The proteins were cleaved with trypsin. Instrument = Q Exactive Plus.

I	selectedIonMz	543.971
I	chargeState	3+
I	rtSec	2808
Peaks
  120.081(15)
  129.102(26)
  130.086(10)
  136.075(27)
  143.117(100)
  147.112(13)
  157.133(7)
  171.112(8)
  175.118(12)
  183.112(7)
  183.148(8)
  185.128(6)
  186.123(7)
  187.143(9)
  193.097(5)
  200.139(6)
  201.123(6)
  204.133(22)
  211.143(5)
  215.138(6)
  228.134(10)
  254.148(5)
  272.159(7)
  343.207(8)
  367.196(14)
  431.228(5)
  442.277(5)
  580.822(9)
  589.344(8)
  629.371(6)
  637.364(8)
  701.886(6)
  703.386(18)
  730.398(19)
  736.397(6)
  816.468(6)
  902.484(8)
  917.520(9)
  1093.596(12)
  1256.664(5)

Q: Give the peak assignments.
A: 147.112 y1 +K, 204.133 y2 +G, 367.196 y3 +Y, 580.822 y10 2+, 637.364 y11 2+ +L, 701.886 y12 2+ +E, 730.398 y13 2+ +G, 171.112 b1 +[Carbamidomethyl]-L, 228.134 b2 +G, 129.102 y1-H2O, 130.086 y1-NH3, 186.123 y2-H2O, 143.117 a1, 200.139 a2, 183.148 int PL-CO, 211.143 int PL, 136.075 Imm-Y

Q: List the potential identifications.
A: {"[Carbamidomethyl]-LGELLRPLNAEYGK": "strong"}